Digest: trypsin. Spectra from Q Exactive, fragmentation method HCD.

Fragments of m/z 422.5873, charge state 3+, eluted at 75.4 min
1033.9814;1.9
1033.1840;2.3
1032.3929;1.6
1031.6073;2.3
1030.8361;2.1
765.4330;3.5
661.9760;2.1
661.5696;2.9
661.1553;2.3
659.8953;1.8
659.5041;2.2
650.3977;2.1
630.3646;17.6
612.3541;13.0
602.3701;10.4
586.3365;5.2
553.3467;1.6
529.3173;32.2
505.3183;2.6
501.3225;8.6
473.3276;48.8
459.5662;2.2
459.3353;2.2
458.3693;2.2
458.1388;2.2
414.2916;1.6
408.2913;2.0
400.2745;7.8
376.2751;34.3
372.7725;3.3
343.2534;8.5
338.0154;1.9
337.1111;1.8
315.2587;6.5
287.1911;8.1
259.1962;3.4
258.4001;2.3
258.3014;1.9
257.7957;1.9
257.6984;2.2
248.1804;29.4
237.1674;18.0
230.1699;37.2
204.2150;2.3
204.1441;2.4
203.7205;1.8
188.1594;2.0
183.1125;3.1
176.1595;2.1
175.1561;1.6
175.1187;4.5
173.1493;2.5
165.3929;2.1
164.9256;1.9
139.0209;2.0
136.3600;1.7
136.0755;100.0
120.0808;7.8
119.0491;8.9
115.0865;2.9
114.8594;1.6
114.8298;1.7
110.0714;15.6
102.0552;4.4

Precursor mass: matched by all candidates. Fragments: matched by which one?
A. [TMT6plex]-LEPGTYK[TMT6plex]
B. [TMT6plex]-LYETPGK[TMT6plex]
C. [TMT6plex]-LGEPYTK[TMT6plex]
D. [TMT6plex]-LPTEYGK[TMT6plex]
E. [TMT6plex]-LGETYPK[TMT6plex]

The answer is E, [TMT6plex]-LGETYPK[TMT6plex].

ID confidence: 95%
Assignments: {"y(1)": 376.2751, "y(2)": 473.3276, "y(2)(2+)": 237.1674, "b(1)": 343.2534, "b(2)": 400.2745, "b(3)": 529.3173, "b(4)": 630.3646, "b(4)-18": 612.3541, "a(1)": 315.2587, "a(3)": 501.3225, "a(4)": 602.3701, "imm E": 102.0552, "imm Y": 136.0755, "whole tag": 230.1699}